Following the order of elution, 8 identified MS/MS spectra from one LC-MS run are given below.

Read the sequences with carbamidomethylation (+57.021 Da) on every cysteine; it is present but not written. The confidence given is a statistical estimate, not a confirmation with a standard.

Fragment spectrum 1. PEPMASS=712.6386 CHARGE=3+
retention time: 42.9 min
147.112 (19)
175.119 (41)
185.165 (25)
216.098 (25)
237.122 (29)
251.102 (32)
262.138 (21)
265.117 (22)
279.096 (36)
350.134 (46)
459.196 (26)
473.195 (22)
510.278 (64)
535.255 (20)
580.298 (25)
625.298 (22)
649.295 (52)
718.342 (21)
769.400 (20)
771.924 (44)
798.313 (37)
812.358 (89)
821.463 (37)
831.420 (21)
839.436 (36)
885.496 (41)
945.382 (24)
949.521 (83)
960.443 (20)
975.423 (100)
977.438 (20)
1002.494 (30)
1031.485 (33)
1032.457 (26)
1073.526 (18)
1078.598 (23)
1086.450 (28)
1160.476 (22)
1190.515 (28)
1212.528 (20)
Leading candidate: KHCQDEFSQYYNCIDK with an M+1 precursor 0.99
Bonds covered: 8 of 15
Protein: NADH dehydrogenase [ubiquinone] 1 alpha subcomplex subunit 8 (A0A7M6UM80)
Order not fixed by the main ion series: K1-E6, S8-Q9, C13-I14
Fragment ions: 147.112 y1+ | 262.138 y2+ | 473.195 b7++ | 535.255 y4+ | 649.295 y5+ | 798.313 b6+ | 812.358 y6+ | 945.382 b7+ | 975.423 y7+ | 1086.450 y8-NH3+ | 1160.476 b9+ | 1190.515 y9+

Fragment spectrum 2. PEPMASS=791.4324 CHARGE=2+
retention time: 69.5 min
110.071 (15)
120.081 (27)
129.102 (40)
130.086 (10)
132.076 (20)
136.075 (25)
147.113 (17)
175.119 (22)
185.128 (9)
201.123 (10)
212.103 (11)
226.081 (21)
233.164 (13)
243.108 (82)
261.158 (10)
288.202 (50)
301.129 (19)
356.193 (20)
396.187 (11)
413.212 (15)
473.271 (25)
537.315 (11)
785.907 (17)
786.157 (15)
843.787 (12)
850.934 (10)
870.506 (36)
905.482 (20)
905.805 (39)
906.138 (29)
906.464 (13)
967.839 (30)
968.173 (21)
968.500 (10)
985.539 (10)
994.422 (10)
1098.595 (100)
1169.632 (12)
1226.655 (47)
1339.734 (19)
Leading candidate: NQIGAPMPGTVIDIR 0.90
Precursor error: +10.0 ppm
Bonds covered: 7 of 14
Protein: Pyruvate carboxylase (100115516, A0A7M7TEM9)
Order not fixed by the main ion series: N1-Q2, P6-M7, P8-D13
Fragment ions: 175.119 y1+ | 201.123 internal-TV | 226.081 b2-NH3+ | 243.108 b2+ | 288.202 y2+ | 356.193 b3+ | 396.187 b4-NH3+ | 413.212 b4+ | 870.506 y8+ | 1098.595 y10+ | 1169.632 y11+ | 1226.655 y12+ | 1339.734 y13+

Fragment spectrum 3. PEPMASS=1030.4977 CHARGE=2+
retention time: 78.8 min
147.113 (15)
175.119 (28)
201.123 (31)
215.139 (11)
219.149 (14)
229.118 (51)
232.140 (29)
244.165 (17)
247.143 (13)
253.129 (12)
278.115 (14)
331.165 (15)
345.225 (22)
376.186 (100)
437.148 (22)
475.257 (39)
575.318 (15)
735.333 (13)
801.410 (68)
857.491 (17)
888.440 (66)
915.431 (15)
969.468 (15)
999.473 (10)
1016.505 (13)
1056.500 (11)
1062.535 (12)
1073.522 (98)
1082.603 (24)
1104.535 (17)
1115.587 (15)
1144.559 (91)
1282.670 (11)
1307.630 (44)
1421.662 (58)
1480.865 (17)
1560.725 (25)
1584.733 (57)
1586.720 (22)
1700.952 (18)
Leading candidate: DIFVYNYAGQSPETEIGR with an M+1 precursor 0.99
Bonds covered: 14 of 17
Order not fixed by the main ion series: D1-I2, P12-E13, T14-E15
Fragment ions: 175.119 y1+ | 201.123 a2+ | 219.149 internal-FV-CO | 229.118 b2+ | 232.140 y2+ | 247.143 internal-FV | 278.115 internal-YN | 345.225 y3+ | 376.186 b3+ | 475.257 b4+ | 575.318 y5+ | 735.333 b6-NH3+ | 801.410 y7+ | 888.440 y8+ | 915.431 b7+ | 999.473 y9-NH3+ | 1016.505 y9+ | 1056.500 y10-NH3+ | 1073.522 y10+ | 1144.559 y11+ | 1307.630 y12+ | 1421.662 y13+ | 1584.733 y14+

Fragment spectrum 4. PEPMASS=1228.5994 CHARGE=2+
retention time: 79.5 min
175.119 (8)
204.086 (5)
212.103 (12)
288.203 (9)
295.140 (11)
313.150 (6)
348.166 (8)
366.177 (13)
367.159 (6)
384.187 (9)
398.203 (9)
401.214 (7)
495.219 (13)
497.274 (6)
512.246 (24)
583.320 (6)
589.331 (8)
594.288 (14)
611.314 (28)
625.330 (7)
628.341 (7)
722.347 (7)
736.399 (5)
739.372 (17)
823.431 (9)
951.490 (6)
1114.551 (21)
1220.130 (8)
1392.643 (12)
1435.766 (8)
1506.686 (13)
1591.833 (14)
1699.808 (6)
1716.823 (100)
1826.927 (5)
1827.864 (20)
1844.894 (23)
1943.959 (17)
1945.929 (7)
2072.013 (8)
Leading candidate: NPTAQVQPLNYDYQSFTAEIR with an M+1 precursor 0.99
Bonds covered: 15 of 20
Protein: L-type lectin-like domain-containing protein (A0A7M7QLK1)
Order not fixed by the main ion series: N1-P2, P8-L9, Y11-D12, T17-E19
Fragment ions: 175.119 y1+ | 212.103 b2+ | 288.203 y2+ | 295.140 b3-H2O+ | 313.150 b3+ | 366.177 b4-H2O+ | 367.159 b4-NH3+ | 384.187 b4+ | 398.203 internal-PTAQ | 495.219 b5-NH3+ | 497.274 internal-PTAQV | 512.246 b5+ | 583.320 a6+ | 589.331 y5+ | 594.288 b6-NH3+ | 611.314 b6+ | 625.330 internal-PTAQVQ | 722.347 b7-NH3+ | 736.399 y6+ | 739.372 b7+ | 823.431 y7+ | 951.490 y8+ | 1114.551 y9+ | 1392.643 y11+ | 1506.686 y12+ | 1699.808 y14-NH3+ | 1716.823 y14+ | 1827.864 y15-NH3+ | 1844.894 y15+ | 1943.959 y16+ | 2072.013 y17+

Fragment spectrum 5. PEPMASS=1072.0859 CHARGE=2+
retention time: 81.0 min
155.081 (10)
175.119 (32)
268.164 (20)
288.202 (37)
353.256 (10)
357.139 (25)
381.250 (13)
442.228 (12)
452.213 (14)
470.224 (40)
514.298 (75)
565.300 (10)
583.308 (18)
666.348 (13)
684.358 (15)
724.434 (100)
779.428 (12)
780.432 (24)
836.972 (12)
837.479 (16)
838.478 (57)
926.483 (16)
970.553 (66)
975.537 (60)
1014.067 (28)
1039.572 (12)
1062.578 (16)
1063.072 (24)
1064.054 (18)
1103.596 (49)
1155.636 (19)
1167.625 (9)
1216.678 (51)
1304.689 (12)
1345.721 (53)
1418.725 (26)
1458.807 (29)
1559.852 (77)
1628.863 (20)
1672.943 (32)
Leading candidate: DSPGLITLELQHNPLPEIR with an M+1 precursor 0.99
Bonds covered: 15 of 18
Protein: Uncharacterized protein (A0A7M7QQB5)
Order not fixed by the main ion series: P3-G4, P14-L15, P16-E17
Fragment ions: 155.081 internal-PG | 175.119 y1+ | 268.164 internal-PGL | 288.202 y2+ | 357.139 b4+ | 381.250 internal-PGLI | 442.228 a5+ | 452.213 b5-H2O+ | 470.224 b5+ | 514.298 y4+ | 565.300 b6-H2O+ | 583.308 b6+ | 666.348 b7-H2O+ | 684.358 b7+ | 724.434 y6+ | 779.428 b8-H2O+ | 780.432 y13++ | 836.972 y14++ | 837.479 y14++ isotope | 838.478 y7+ | 926.483 b9+ | 970.553 y17++ | 975.537 y8+ | 1014.067 y18++ | 1039.572 b10+ | 1062.578 precursor-H2O++ | 1063.072 precursor-NH3++ | 1103.596 y9+ | 1167.625 b11+ | 1216.678 y10+ | 1304.689 b12+ | 1345.721 y11+ | 1418.725 b13+ | 1458.807 y12+ | 1559.852 y13+ | 1628.863 b15+ | 1672.943 y14+

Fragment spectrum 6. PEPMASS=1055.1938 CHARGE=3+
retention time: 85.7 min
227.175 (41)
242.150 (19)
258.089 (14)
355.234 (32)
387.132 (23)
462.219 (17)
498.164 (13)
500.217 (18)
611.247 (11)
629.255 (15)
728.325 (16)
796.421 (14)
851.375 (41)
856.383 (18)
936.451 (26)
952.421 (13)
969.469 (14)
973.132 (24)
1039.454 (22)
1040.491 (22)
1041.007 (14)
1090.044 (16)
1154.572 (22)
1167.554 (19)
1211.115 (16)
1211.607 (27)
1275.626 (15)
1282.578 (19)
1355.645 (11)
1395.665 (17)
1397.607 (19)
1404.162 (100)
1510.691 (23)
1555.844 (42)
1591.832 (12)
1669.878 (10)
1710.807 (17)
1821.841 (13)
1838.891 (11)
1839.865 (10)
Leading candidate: LLQPCEIEVQIQSILDDKSTPYEGEEK with an M+2 precursor 0.99
Bonds covered: 16 of 26
Protein: carnitine O-palmitoyltransferase (100121693, A0A7M7TAB8)
Order not fixed by the main ion series: V9-Q12, S13-I14, P21-E23, G24-K27
Fragment ions: 227.175 b2+ | 242.150 internal-LQ | 258.089 internal-PC | 355.234 b3+ | 387.132 internal-PCE | 462.219 y4+ | 500.217 internal-PCEI | 629.255 internal-PCEIE | 728.325 internal-PCEIEV | 851.375 y7+ | 936.451 y24+++ | 952.421 y8+ | 1039.454 y9+ | 1090.044 y19++ | 1154.572 y20++ | 1167.554 y10+ | 1211.115 y21++ | 1211.607 y21++ isotope | 1275.626 y22++ | 1282.578 y11+ | 1355.645 y23++ | 1395.665 y24-NH3++ | 1397.607 y12+ | 1404.162 y24++ | 1510.691 y13+ | 1710.807 y15+ | 1821.841 y16-NH3+

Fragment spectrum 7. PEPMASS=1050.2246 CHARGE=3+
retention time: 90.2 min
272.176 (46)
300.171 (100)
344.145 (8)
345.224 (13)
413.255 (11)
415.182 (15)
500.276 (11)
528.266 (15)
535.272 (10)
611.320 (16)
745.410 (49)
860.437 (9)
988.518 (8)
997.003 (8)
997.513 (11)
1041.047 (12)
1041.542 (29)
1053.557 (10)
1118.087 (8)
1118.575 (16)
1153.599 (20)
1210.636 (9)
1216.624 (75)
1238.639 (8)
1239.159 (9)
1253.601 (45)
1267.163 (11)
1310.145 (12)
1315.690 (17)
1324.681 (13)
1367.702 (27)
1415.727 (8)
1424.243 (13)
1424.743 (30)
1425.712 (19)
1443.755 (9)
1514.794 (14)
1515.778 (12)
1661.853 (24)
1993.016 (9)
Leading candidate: IWISNGGLAEIMTVFAQVPMKDPITGETK with an M+2 precursor 0.98
Bonds covered: 17 of 28
Protein: Very long-chain specific acyl-CoA dehydrogenase, mitochondrial (A0A7M7G2G8)
Order not fixed by the main ion series: I1-W2, S4-N5, G7-L8, M12-V14, P19-M20, P23-I24, T25-K29
Fragment ions: 272.176 a2+ | 300.171 b2+ | 413.255 b3+ | 535.272 y5+ | 745.410 y7+ | 860.437 y8+ | 988.518 y9+ | 997.003 y18++ | 997.513 y18++ isotope | 1041.542 b10+ | 1053.557 y19++ | 1118.087 y20++ | 1153.599 y21++ | 1216.624 y11+ | 1238.639 y23++ | 1267.163 y24++ | 1315.690 y12+ | 1367.702 y26++ | 1415.727 y27-NH3++ | 1424.243 y27++ | 1424.743 y27++ isotope | 1425.712 y13-H2O+ | 1443.755 y13+ | 1514.794 y14+ | 1661.853 y15+ | 1993.016 y18+

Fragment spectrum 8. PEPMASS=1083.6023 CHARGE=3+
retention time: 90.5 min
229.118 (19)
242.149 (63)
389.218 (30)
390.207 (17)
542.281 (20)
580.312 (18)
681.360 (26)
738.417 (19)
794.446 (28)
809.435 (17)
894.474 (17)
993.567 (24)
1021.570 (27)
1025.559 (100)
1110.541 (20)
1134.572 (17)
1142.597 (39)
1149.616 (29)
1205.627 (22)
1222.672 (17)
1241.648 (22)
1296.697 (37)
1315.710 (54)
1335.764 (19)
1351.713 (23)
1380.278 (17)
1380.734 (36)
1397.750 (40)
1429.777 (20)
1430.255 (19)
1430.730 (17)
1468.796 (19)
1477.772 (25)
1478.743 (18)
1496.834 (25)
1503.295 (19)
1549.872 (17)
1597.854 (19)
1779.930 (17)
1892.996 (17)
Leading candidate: IQFVEPDLSILVIEDAILKDEGLYSLSAR with an M+2 precursor 0.90
Bonds covered: 8 of 28
Order not fixed by the main ion series: I1-Q2, V4-E5, P6-I10, L11-V12, E14-I17, L18-K19, D20-R29
Fragment ions: 242.149 b2+ | 389.218 b3+ | 1110.541 y10+ | 1142.597 b10+ | 1315.710 y24++ | 1351.713 y12+ | 1429.777 y26++ | 1503.295 y27++ | 1779.930 y16+ | 1892.996 y17+

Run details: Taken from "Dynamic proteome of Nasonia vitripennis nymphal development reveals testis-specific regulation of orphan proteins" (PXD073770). Sample origin: Nasonia vitripennis. Tissues crushed in liquid nitrogen, lysed in PBS with 0.1% SDS and protease inhibitors; 15 µg short-run SDS-PAGE, single band in-gel reduced, alkylated, trypsin-digested; label-free nanoLC-MS/MS on Q Exactive HF. Proteolytic enzyme: trypsin. Analysis was carried out on Q Exactive HF.